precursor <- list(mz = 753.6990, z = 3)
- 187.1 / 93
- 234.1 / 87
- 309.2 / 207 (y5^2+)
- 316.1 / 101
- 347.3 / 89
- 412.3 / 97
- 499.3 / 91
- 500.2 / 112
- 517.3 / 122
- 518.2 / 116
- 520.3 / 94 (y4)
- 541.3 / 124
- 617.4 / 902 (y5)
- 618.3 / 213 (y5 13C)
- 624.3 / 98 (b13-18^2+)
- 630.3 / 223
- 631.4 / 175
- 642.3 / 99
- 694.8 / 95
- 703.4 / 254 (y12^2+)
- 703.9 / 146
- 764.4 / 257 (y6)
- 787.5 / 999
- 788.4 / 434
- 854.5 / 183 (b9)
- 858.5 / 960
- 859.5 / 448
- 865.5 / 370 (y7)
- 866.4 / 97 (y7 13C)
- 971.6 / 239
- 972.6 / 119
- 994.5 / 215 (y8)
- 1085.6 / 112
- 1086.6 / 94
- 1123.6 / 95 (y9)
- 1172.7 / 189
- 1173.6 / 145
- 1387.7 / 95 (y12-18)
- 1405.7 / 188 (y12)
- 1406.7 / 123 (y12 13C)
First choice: GVIDAGLEVPANEETFPSEER
Reliability: very likely
Error: +2.2 ppm
Taxon: Nitrosopumilus maritimus

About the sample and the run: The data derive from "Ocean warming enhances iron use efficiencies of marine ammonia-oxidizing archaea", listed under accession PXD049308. The sample was taken from Nitrosopumilus maritimus SCM1. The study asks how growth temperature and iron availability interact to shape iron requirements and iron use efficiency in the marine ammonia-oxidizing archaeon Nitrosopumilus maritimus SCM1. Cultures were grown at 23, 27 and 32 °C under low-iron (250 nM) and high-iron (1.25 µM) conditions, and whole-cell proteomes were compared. Sample conditions: strain: SCM1; material: whole cells; medium: trace metal clean medium with 1 mM ammonia. Cleavage enzyme: trypsin. MS/MS acquired on Orbitrap Fusion. The fragment scans are low resolution (about ±0.5 m/z).